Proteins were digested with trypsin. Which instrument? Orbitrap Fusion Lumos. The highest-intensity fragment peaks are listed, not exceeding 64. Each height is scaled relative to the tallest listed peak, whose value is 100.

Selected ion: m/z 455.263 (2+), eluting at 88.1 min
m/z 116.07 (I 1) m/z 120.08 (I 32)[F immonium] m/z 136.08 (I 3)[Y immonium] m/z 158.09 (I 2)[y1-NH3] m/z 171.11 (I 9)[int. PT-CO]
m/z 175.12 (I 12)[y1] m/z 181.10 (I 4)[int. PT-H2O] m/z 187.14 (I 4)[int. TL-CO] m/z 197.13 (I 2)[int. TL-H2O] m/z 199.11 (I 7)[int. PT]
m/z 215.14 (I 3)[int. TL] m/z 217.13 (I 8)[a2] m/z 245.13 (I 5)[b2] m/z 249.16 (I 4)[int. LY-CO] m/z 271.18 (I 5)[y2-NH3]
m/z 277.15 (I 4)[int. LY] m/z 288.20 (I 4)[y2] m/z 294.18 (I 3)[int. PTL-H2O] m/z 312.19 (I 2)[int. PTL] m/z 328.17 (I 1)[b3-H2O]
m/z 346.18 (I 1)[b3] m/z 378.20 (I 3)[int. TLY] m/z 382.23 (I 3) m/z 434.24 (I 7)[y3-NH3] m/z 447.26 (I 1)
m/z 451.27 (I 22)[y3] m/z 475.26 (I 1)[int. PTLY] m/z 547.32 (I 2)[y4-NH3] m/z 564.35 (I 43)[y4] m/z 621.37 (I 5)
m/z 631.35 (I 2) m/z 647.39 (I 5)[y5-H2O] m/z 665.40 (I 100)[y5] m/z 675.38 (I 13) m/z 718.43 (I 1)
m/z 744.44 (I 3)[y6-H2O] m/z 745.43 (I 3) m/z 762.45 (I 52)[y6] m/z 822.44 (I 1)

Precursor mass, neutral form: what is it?
Mass (neutral) 908.511 Da, computed as (m/z − 1.00728) × 2.

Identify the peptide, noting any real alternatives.
FPTLYLR
How sure: 99%

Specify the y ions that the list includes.
y1, y2, y3, y4, y5 and y6.

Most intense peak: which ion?
The peak at m/z 665.40 is assigned to y5, which represents the last 5 residues (TLYLR), charge 1+.

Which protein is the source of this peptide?
Cytosol aminopeptidase domain-containing protein (g.27273, A0A1B6GLC1, Cuerna arida), residues 404 to 410.